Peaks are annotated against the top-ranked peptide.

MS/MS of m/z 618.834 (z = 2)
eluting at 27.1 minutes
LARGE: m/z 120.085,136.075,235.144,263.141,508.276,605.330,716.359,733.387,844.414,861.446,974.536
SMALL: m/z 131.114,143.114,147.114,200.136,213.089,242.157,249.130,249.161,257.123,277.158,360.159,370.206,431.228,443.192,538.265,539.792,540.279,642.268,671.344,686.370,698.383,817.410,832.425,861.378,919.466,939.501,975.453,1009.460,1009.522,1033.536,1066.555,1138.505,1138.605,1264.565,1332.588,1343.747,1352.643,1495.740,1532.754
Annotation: 136.075 (imm. Y); 147.114 (y1); 213.089 (internal PD); 235.144 (a2); 257.123 (internal QQ); 263.141 (b2); 370.206 (internal LQQ); 431.228 (y7++); 508.276 (y4); 605.330 (y5); 716.359 (y6-NH3); 733.387 (y6); 844.414 (b7); 861.446 (y7); 974.536 (y8)
Interpretation: VYLQQPDFVK, probability 99%
Modifications: none
Elemental formula: C59H89N13O16
Backbone bonds with an ion: 7 of 9
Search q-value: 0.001
Residues the ladder does not order: V1-Y2, F8-V9

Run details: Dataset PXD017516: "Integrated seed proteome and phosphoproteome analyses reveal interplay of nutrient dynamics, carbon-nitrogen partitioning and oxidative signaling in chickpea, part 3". Sample species: Cicer arietinum. Digestion protease: trypsin. Acquisition was done on TripleTOF 6600.